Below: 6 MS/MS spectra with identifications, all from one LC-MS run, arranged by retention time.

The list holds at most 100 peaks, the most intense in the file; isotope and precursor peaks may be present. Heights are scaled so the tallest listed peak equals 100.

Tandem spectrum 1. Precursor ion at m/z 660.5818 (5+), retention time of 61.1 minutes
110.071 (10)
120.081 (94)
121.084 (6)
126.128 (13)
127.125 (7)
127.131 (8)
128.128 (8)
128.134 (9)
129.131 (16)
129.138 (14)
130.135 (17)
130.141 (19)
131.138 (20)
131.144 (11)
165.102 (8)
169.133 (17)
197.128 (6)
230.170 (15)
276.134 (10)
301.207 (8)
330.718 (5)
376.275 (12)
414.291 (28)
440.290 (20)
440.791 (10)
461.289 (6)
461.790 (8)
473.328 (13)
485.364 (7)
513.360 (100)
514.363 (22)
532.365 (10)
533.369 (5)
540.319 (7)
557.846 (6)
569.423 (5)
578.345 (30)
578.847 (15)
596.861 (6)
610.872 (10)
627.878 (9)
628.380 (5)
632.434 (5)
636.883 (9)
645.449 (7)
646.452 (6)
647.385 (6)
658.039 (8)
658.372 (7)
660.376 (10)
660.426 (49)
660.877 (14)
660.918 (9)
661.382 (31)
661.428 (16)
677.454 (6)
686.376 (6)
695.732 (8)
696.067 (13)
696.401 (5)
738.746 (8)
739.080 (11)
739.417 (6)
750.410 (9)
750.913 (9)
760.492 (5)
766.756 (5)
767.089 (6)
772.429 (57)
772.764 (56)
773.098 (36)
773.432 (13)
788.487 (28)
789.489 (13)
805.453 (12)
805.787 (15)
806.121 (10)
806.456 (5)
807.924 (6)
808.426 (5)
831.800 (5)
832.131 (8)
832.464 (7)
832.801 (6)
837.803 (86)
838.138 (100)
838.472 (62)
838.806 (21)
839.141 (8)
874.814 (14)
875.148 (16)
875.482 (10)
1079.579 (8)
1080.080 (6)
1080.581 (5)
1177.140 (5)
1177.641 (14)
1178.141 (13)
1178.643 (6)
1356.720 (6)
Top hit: (tmt)-ALVFQPVTELK(tmt)DQTDFEHRIPK(tmt) (confidence 99%)
Cleavages seen: 16 of 21
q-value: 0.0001
Protein: ATP-dependent 6-phosphofructokinase, muscle type (Pfkm, P47857)
Residues: 717-738
Interpreted peaks:
- 110.071: Imm-H
- 120.081: Imm-F
- 121.084: Imm-F M+1
- 126.128: reporter
- 127.125: reporter
- 127.131: reporter
- 128.128: reporter
- 128.134: reporter
- 129.131: reporter
- 129.138: reporter
- 130.135: reporter
- 130.141: reporter
- 131.138: reporter
- 131.144: reporter
- 169.133: PV-CO internal
- 197.128: PV internal
- 230.170: cleaved tag
- 276.134: FQ internal
- 301.207: b1
- 376.275: y1
- 414.291: b2
- 440.290: y5 2+
- 440.791: y5 2+ M+1
- 473.328: y2
- 485.364: a3
- 513.360: b3
- 514.363: b3 M+1
- 578.345: y7 2+
- 578.847: y7 2+ M+1
- 658.039: y12 3+
- 658.372: y12 3+ M+1
- 686.376: y9 2+
- 695.732: y13 3+
- 696.067: y13 3+ M+1
- 696.401: y13 3+ M+2
- 738.746: y14 3+
- 739.080: y14 3+ M+1
- 739.417: y14 3+ M+2
- 750.410: y10 2+
- 750.913: y10 2+ M+1
- 760.492: a5
- 772.429: y15 3+
- 772.764: y15 3+ M+1
- 773.098: y15 3+ M+2
- 773.432: y15 3+ M+3
- 788.487: b5
- 789.489: b5 M+1
- 805.453: y16 3+
- 805.787: y16 3+ M+1
- 806.121: y16 3+ M+2
- 806.456: y16 3+ M+3
- 807.924: y11 2+
- 808.426: y11 2+ M+1
- 837.803: y17 3+
- 838.138: y17 3+ M+1
- 838.472: y17 3+ M+2
- 838.806: y17 3+ M+3

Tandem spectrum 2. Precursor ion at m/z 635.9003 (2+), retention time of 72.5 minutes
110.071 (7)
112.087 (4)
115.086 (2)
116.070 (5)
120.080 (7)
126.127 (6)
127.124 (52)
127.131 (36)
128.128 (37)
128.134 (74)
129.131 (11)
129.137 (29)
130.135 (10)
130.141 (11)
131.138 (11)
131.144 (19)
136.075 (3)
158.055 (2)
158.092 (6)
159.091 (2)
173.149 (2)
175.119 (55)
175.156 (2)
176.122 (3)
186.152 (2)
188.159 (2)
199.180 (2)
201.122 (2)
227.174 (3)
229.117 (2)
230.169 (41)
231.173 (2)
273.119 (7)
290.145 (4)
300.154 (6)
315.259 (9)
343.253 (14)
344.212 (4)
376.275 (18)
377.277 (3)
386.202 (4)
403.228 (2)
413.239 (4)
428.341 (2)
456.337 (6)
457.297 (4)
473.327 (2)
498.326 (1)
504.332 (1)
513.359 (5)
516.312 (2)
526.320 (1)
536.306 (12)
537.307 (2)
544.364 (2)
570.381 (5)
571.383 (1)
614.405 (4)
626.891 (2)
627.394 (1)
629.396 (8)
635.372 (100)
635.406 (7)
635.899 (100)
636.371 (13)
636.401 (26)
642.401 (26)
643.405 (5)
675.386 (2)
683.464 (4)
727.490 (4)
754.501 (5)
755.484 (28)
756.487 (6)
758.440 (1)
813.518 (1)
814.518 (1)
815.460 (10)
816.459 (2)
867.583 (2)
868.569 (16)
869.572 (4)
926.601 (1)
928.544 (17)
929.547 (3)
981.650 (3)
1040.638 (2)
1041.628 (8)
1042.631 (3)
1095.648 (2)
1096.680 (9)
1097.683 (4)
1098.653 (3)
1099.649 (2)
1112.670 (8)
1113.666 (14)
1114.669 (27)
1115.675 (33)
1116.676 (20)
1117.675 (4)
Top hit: (tmt)-LLGELLLDR (confidence 90%) / (tmt)-LLGELILDR (confidence 10%)
The sequence fits with Ile and with Leu.
Cleavages seen: 8 of 8
Interpreted peaks, taking the likeliest candidate:
- 112.087: Imm-R-NH3
- 126.127: reporter
- 127.124: reporter
- 127.131: reporter
- 128.128: reporter
- 128.134: reporter
- 129.131: reporter
- 129.137: reporter
- 130.135: reporter
- 130.141: reporter
- 131.138: reporter
- 131.144: reporter
- 158.092: y1-NH3
- 175.119: y1
- 176.122: y1 M+1
- 199.180: LL-CO internal
- 201.122: LD-CO internal
- 227.174: LL internal
- 229.117: LD internal
- 230.169: cleaved tag
- 231.173: cleaved tag M+1
- 273.119: y2-NH3
- 290.145: y2
- 300.154: LGE internal
- 315.259: a1
- 343.253: b1
- 386.202: y3-NH3
- 403.228: y3
- 413.239: LGEL internal
- 428.341: a2
- 456.337: b2
- 513.359: b3
- 516.312: y4
- 614.405: a4
- 626.891: p-H2O 2+
- 627.394: p-H2O 2+ M+1
- 629.396: y5
- 635.899: p 2+
- 636.401: p 2+ M+1
- 642.401: b4
- 643.405: b4 M+1
- 727.490: a5
- 755.484: b5
- 756.487: b5 M+1
- 758.440: y6
- 815.460: y7
- 816.459: y7 M+1
- 868.569: b6
- 869.572: b6 M+1
- 928.544: y8
- 929.547: y8 M+1
- 981.650: b7
- 1096.680: b8
- 1097.683: b8 M+1

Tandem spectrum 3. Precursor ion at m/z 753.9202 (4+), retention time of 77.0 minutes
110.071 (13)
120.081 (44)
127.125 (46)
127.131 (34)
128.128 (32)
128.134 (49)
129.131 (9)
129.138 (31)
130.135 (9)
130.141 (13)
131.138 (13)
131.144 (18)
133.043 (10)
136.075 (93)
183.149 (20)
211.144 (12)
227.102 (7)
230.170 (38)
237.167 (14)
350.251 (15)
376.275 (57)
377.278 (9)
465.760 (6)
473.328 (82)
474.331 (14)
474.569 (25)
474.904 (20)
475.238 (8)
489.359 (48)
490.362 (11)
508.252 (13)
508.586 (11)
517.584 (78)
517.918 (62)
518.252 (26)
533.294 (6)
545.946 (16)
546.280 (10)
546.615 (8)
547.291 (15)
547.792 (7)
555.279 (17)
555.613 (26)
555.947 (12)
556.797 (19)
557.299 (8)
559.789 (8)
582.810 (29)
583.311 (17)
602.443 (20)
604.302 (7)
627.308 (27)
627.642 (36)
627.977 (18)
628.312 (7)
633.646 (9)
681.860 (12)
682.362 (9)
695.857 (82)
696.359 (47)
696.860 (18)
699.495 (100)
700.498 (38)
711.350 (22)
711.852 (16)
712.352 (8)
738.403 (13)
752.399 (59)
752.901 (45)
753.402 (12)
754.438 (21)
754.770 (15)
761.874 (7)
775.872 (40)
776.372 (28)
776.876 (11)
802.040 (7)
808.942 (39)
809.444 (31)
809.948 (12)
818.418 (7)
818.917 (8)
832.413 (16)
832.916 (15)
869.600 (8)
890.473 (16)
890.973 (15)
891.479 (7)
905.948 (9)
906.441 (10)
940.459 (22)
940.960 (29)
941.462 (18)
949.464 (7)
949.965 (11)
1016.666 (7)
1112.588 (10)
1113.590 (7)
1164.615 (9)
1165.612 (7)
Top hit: (tmt)-RPQTVEGDHGDEIFSVFGIPLLK(tmt) (confidence 99%)
Cleavages seen: 12 of 22
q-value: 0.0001
Protein: Carboxylic ester hydrolase (Ces1b, D3Z5G7)
Residues: 460-482
Interpreted peaks:
- 110.071: Imm-H
- 120.081: Imm-F
- 127.125: reporter
- 127.131: reporter
- 128.128: reporter
- 128.134: reporter
- 129.131: reporter
- 129.138: reporter
- 130.135: reporter
- 130.141: reporter
- 131.138: reporter
- 131.144: reporter
- 183.149: IP-CO internal
- 211.144: IP internal
- 230.170: cleaved tag
- 350.251: y4 2+
- 376.275: y1
- 377.278: y1 M+1
- 474.569: b11 3+
- 474.904: b11 3+ M+1
- 475.238: b11 3+ M+2
- 489.359: y2
- 490.362: y2 M+1
- 517.584: b12 3+
- 517.918: b12 3+ M+1
- 518.252: b12 3+ M+2
- 555.279: b13 3+
- 555.613: b13 3+ M+1
- 555.947: b13 3+ M+2
- 556.797: b8 2+
- 557.299: b8 2+ M+1
- 602.443: y3
- 604.302: b14 3+
- 699.495: y4
- 700.498: y4 M+1
- 711.350: b11 2+
- 711.852: b11 2+ M+1
- 712.352: b11 2+ M+2
- 775.872: b12 2+
- 776.372: b12 2+ M+1
- 776.876: b12 2+ M+2
- 832.413: b13 2+
- 832.916: b13 2+ M+1
- 869.600: y6
- 905.948: b14 2+
- 940.459: b15-H2O 2+
- 940.960: b15-H2O 2+ M+1
- 941.462: b15-H2O 2+ M+2
- 949.464: b15 2+
- 949.965: b15 2+ M+1
- 1016.666: y7
- 1112.588: b8
- 1113.590: b8 M+1

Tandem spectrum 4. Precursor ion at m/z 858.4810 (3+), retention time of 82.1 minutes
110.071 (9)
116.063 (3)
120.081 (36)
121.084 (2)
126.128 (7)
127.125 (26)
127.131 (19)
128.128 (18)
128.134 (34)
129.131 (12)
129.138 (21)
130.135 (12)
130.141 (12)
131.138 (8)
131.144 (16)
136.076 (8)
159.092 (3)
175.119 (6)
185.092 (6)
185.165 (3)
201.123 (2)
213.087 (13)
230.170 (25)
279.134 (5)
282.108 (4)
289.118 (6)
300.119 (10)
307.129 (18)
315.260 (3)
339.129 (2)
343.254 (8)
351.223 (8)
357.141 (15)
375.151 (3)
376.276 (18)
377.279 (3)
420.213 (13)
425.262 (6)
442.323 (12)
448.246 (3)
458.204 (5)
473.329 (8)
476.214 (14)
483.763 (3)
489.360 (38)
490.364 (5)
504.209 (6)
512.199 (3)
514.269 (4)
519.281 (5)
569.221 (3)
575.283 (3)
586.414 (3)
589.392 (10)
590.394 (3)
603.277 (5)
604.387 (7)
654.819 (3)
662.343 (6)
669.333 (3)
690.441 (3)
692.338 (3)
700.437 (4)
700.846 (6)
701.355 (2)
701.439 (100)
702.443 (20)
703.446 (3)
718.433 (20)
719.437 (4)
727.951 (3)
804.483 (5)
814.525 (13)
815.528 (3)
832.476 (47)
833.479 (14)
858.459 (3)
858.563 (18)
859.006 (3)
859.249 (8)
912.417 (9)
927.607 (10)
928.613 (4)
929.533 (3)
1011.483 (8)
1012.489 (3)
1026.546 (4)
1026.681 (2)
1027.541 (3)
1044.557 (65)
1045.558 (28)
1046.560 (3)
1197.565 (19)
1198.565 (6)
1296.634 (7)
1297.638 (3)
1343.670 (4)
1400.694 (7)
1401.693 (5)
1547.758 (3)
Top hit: (tmt)-IVFENPDPSDGFVLIPDLK(tmt) (confidence 99%)
Cleavages seen: 16 of 18
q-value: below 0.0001
Protein: m7GpppX diphosphatase (Dcps, Q9DAR7)
Residues: 188-206
Interpreted peaks:
- 120.081: Imm-F
- 121.084: Imm-F M+1
- 126.128: reporter
- 127.125: reporter
- 127.131: reporter
- 128.128: reporter
- 128.134: reporter
- 129.131: reporter
- 129.138: reporter
- 130.135: reporter
- 130.141: reporter
- 131.138: reporter
- 131.144: reporter
- 185.092: PS internal
- 213.087: PD internal
- 230.170: cleaved tag
- 282.108: DPS-H2O internal
- 300.119: DPS internal
- 315.260: a1
- 343.254: b1
- 351.223: y4 2+
- 357.141: PSDG internal
- 376.276: y1
- 377.279: y1 M+1
- 442.323: b2
- 489.360: y2
- 490.364: y2 M+1
- 504.209: PSDGF internal
- 512.199: PDPSD internal
- 569.221: PDPSDG internal
- 589.392: b3
- 590.394: b3 M+1
- 603.277: PSDGFV internal
- 604.387: y3
- 690.441: a4
- 701.439: y4
- 702.443: y4 M+1
- 703.446: y4 M+2
- 718.433: b4
- 719.437: b4 M+1
- 804.483: a5
- 814.525: y5
- 815.528: y5 M+1
- 832.476: b5
- 833.479: b5 M+1
- 927.607: y6
- 928.613: y6 M+1
- 929.533: b6
- 1026.546: b7-H2O
- 1026.681: y7
- 1027.541: b7-H2O M+1
- 1044.557: b7
- 1045.558: b7 M+1
- 1046.560: b7 M+2
- 1343.670: b10
- 1400.694: b11
- 1401.693: b11 M+1
- 1547.758: b12

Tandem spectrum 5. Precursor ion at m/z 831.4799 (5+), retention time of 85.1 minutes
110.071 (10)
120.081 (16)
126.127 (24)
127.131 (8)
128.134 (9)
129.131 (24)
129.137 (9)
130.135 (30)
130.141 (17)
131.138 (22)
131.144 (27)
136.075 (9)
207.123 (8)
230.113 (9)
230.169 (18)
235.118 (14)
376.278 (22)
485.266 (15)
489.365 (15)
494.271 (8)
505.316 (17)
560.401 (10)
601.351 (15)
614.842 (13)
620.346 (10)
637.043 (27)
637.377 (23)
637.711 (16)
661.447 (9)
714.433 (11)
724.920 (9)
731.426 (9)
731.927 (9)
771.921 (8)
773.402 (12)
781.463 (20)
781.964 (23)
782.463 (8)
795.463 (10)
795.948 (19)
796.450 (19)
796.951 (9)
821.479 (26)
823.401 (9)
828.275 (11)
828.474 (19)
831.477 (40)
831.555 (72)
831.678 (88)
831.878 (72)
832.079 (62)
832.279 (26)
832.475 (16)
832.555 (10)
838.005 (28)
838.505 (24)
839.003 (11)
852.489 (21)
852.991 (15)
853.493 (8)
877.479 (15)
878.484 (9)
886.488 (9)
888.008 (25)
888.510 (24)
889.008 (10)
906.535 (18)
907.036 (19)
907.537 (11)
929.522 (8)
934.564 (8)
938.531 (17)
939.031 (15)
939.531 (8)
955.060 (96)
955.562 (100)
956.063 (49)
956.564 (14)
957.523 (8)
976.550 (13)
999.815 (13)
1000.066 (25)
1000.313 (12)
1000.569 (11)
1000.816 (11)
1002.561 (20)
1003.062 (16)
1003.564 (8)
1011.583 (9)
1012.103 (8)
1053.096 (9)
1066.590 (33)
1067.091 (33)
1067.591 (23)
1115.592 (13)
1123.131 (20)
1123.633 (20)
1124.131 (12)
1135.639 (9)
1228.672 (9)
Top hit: (tmt)-GSLNINEFK(tmt)ELATQQLPHLLK(tmt)DVGSLDEK(tmt) (confidence 99%)
Cleavages seen: 21 of 28
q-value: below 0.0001
Protein: Protein S100-A13 (S100a13, P97352)
Residues: 31-59
Interpreted peaks:
- 110.071: Imm-H
- 120.081: Imm-F
- 126.127: reporter
- 127.131: reporter
- 128.134: reporter
- 129.131: reporter
- 129.137: reporter
- 130.135: reporter
- 130.141: reporter
- 131.138: reporter
- 131.144: reporter
- 207.123: PH-CO internal
- 230.113: TQ internal
- 230.169: cleaved tag
- 235.118: PH internal
- 376.278: y1
- 505.316: y2
- 601.351: b4
- 620.346: y3
- 637.043: y13 3+
- 637.377: y13 3+ M+1
- 637.711: y13 3+ M+2
- 714.433: b5
- 724.920: y9 2+
- 731.426: b9 2+
- 731.927: b9 2+ M+1
- 781.463: y10 2+
- 781.964: y10 2+ M+1
- 782.463: y10 2+ M+2
- 795.948: b10 2+
- 796.450: b10 2+ M+1
- 796.951: b10 2+ M+2
- 828.474: b6
- 831.477: p 5+
- 831.678: p 5+ M+1
- 831.878: p 5+ M+2
- 832.079: p 5+ M+3
- 838.005: y11 2+
- 838.505: y11 2+ M+1
- 839.003: y11 2+ M+2
- 852.489: b11 2+
- 852.991: b11 2+ M+1
- 853.493: b11 2+ M+2
- 877.479: y6
- 878.484: y6 M+1
- 888.008: b12 2+
- 888.510: b12 2+ M+1
- 889.008: b12 2+ M+2
- 906.535: y12 2+
- 907.036: y12 2+ M+1
- 907.537: y12 2+ M+2
- 929.522: b13-H2O 2+
- 938.531: b13 2+
- 939.031: b13 2+ M+1
- 939.531: b13 2+ M+2
- 955.060: y13 2+
- 955.562: y13 2+ M+1
- 956.063: y13 2+ M+2
- 956.564: y13 2+ M+3
- 957.523: b7
- 976.550: y7
- 1002.561: b14 2+
- 1003.062: b14 2+ M+1
- 1003.564: b14 2+ M+2
- 1066.590: b15 2+
- 1067.091: b15 2+ M+1
- 1067.591: b15 2+ M+2
- 1123.131: b16 2+
- 1123.633: b16 2+ M+1
- 1124.131: b16 2+ M+2

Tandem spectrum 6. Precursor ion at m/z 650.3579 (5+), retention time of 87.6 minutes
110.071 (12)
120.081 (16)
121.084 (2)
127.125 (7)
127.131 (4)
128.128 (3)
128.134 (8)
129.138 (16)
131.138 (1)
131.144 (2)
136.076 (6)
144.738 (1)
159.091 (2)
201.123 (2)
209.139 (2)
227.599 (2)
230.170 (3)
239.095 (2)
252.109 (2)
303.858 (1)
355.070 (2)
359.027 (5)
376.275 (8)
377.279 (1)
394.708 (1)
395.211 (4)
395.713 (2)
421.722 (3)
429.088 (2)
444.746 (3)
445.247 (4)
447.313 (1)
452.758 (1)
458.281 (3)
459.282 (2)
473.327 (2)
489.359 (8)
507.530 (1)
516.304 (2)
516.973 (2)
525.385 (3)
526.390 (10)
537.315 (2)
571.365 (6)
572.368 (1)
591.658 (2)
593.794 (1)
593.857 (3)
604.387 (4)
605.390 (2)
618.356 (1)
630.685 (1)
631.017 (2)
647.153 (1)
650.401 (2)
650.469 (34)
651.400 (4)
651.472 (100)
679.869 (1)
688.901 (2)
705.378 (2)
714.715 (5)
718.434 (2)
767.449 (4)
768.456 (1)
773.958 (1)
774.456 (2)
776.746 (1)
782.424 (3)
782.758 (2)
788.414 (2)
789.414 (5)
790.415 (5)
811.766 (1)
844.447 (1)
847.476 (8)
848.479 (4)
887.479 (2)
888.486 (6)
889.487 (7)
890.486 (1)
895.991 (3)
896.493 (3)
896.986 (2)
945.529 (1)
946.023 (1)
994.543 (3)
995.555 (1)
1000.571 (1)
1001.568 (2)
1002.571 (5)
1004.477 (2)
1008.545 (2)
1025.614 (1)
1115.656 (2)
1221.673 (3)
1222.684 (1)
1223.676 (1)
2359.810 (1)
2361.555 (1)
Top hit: (tmt)-LDIFEFLNHVEDGLK(tmt)DHYDIK(tmt) (confidence 99%)
Cleavages seen: 15 of 20
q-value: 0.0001
Protein: Cullin-associated NEDD8-dissociated protein 1 (Cand1, Q6ZQ38)
Residues: 1100-1120
Interpreted peaks:
- 110.071: Imm-H
- 120.081: Imm-F
- 121.084: Imm-F M+1
- 127.125: reporter
- 127.131: reporter
- 128.128: reporter
- 128.134: reporter
- 129.138: reporter
- 131.138: reporter
- 131.144: reporter
- 136.076: Imm-Y
- 230.170: cleaved tag
- 252.109: NH internal
- 376.275: y1
- 377.279: y1 M+1
- 452.758: y5 2+
- 458.281: b2
- 459.282: b2 M+1
- 489.359: y2
- 516.304: y9 3+
- 571.365: b3
- 572.368: b3 M+1
- 604.387: y3
- 605.390: y3 M+1
- 630.685: y12 3+
- 631.017: y12 3+ M+1
- 679.869: b9 2+
- 688.901: y7 2+
- 718.434: b4
- 767.449: y4
- 768.456: y4 M+1
- 773.958: y9 2+
- 774.456: y9 2+ M+1
- 847.476: b5
- 848.479: b5 M+1
- 887.479: y5-NH3
- 895.991: y11 2+
- 896.493: y11 2+ M+1
- 945.529: y12 2+
- 946.023: y12 2+ M+1
- 994.543: b6
- 995.555: b6 M+1
- 1221.673: b8
- 1222.684: b8 M+1

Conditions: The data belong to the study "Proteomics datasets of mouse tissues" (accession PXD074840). Species: Mus musculus. Tissue-resolved proteome and N-glycoproteome atlas of adult male and female C57BL/6N mice across many tissues. Each tissue was analysed as a TMT 11-plex set of five males and five females plus a pooled reference. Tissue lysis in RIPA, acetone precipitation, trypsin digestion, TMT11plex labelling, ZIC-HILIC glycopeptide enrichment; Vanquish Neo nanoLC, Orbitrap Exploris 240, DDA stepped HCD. Conditions of this sample: strain: C57BL/6N; sex: male and female mixed in TMT set. Digested with trypsin. The peptide ions were fragmented by HCD; the mass spectrometer was Orbitrap Exploris 240.